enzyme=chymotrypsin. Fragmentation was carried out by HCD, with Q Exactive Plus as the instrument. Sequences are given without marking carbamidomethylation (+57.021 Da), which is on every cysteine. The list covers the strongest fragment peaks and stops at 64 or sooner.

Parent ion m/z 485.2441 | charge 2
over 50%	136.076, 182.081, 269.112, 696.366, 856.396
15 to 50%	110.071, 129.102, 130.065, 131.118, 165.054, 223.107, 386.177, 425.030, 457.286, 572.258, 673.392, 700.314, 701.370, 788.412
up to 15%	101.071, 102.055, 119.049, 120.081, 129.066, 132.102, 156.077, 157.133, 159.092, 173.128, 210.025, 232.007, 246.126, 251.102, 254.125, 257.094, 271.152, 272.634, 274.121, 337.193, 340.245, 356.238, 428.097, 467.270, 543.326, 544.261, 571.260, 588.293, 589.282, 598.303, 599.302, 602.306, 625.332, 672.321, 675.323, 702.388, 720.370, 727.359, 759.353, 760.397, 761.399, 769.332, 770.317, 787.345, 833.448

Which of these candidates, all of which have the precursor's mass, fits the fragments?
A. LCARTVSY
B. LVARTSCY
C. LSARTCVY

Candidate A.

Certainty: 0.99
Peaks accounted for: y1 = 182.081 | y2 = 269.112 | y5 = 625.332 | y6 = 696.366 | y7 = 856.396 | b2 = 274.121 | b5 = 602.306 | b6 = 701.370 | b7 = 788.412 | y2-18 = 251.102 | a2 = 246.126 | imm. Y = 136.076